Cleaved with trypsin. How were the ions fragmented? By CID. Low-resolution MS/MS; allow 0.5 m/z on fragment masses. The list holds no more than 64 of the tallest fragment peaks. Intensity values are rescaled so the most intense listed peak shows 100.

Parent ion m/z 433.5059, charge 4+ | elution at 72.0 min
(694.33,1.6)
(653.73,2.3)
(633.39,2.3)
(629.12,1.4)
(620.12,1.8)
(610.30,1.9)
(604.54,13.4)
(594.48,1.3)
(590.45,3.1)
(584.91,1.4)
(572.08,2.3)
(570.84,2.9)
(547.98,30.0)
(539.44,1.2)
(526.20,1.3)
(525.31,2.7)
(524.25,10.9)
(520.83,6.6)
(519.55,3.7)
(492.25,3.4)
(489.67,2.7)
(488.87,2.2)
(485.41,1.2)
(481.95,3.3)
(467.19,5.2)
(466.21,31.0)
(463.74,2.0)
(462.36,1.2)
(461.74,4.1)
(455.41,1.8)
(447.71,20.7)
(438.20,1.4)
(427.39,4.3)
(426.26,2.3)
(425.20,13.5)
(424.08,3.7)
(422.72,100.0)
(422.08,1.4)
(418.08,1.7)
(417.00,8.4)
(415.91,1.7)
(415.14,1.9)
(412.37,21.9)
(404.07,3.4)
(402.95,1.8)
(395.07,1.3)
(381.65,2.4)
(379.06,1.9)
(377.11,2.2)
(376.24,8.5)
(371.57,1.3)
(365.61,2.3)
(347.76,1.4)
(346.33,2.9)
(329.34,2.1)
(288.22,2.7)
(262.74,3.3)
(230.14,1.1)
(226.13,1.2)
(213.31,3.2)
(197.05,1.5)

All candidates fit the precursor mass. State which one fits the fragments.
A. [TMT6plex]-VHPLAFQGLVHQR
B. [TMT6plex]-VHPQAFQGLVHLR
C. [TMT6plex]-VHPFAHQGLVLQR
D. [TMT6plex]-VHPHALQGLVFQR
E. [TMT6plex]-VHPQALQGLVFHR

B, namely [TMT6plex]-VHPQAFQGLVHLR.

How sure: 99%
Fragment annotation:
  288.22 y2
  425.20 y3
  524.25 y4
  520.83 y9 2+
  633.39 y11 2+
  422.72 y11 3+
  329.34 b1
  466.21 b2
  547.98 b8 2+
  604.54 b9 2+
  426.26 y3 iso1
  467.19 b2 iso1
  525.31 y4 iso1